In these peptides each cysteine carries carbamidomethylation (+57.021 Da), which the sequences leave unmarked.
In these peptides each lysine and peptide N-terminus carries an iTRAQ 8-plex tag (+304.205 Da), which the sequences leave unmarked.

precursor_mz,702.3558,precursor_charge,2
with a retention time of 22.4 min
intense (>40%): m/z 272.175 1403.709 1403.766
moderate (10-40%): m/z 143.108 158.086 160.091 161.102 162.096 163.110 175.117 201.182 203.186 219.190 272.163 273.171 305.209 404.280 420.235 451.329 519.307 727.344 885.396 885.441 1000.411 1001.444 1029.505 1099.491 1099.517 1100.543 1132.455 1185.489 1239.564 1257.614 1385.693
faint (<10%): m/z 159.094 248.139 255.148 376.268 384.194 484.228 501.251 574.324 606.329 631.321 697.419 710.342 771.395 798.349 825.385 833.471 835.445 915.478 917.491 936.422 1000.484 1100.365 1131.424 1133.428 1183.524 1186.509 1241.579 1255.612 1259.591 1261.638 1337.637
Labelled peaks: 175.12 y1 +R, 501.25 y3 +YY, 727.34 y5 +PE, 885.40 y7 +SA, 404.28 b1 +V, 519.31 b2 +D, 606.33 b3 +S, 484.23 y3-NH3, 1403.71 p, 305.21 cleaved tag
Potential peptides: {"VDSAPEYYR": "90%"}
Mods: only the fixed ones
Molecular formula: C56[13C]7H94N15[15N]O20
Mass error: -4.6 ppm
Matched intensity: 25%
Cleavages seen: 6 of 8
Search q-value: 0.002
From protein: Tenascin XB (TNXB, A0ABI7YZP1)

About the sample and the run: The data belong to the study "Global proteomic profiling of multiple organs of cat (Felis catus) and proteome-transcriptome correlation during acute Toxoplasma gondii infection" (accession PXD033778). The sample is from Felis catus. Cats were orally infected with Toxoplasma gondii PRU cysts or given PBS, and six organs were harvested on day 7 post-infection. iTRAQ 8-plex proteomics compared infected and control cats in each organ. Sample details: time: 7 days post-infection. The digestion used trypsin. The peptides were measured on TripleTOF 5600.